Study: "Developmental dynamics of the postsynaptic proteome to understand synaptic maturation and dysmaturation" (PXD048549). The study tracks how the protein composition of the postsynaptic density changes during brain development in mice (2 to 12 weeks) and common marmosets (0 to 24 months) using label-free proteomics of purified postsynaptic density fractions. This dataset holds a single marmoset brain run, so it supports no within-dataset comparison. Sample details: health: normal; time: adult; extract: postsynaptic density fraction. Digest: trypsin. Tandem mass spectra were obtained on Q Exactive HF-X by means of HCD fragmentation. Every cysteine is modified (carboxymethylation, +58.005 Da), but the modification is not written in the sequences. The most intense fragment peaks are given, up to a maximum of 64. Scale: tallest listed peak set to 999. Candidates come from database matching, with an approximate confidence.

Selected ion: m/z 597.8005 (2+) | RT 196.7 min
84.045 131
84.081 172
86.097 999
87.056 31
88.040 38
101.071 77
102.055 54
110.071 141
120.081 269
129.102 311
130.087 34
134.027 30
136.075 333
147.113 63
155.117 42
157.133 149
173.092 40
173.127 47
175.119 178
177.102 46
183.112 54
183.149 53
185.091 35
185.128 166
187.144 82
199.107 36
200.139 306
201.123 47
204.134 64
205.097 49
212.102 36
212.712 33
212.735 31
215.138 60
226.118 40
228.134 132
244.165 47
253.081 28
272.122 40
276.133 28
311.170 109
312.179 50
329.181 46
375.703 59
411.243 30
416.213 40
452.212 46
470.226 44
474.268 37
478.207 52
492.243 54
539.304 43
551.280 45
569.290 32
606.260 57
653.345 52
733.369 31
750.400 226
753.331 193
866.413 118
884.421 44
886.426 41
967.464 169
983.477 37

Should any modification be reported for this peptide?
No, nothing to report.

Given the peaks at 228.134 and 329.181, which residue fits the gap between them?
The spacing of 101.047 matches threonine (T), whose residue mass is 101.048.

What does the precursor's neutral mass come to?
It comes to 1193.586 Da, via (m/z − 1.00728) × 2.

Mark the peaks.
  175.119 y1 +R
  478.207 y4 +AAC
  606.260 y5 +Q
  753.331 y6 +F
  866.413 y7 +L
  967.464 y8 +T
  228.134 b2 +NL
  329.181 b3 +T
  311.170 b3-H2O
  87.056 a1
  200.139 a2
  187.144 internal LT-CO
  215.138 internal LT
  276.133 internal FQ
  84.045 imm. Q-NH3
  86.097 imm. L/I
  101.071 imm. Q
  120.081 imm. F

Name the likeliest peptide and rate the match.
NLTLFQAACR, 99%

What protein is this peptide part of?
Unconventional myosin-XVIIIa (MYO18A, A0A8I3VVV6, Callithrix jacchus), residues 1194 to 1203.

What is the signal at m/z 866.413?
m/z 866.413 is assigned as y7, that is, the last 7 residues (LFQAACR), charge 1+.